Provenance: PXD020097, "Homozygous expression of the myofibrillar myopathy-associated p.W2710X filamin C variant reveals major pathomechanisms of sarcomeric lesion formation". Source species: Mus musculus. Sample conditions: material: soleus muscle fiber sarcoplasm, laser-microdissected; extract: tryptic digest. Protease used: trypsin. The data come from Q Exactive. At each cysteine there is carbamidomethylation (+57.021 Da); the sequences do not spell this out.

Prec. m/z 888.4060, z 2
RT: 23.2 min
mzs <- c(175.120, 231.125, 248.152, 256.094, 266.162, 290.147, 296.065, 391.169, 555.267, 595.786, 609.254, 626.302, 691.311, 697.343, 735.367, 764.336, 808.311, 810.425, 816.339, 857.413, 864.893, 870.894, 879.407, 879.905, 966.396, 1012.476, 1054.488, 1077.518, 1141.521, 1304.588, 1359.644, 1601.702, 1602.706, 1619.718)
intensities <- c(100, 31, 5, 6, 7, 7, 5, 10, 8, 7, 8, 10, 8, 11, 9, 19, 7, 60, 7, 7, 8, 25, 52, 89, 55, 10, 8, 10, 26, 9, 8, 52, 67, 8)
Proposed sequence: KHEAFESDLAAHQDR with a sodium ion in place of a proton (+21.982 Da) (unlocalised)
Confidence: 90%
Fragment matches:
| m/z | ion |
|---|---|
| 175.120 | y1 |
| 248.152 | b2-H2O |
| 266.162 | b2 |
| 290.147 | y2 |
| 555.267 | y4 |
| 626.302 | y5 |
| 697.343 | y6 |
| 764.336 | b6 |
| 810.425 | y7 |
| 879.407 | parent-H2O++ |
| 879.905 | parent-NH3++ |
| 966.396 | b8 |
| 1012.476 | y9 |
| 1141.521 | y10 |
| 1359.644 | y12 |
| 1601.702 | b14 |
| 1602.706 | b14 M+1 |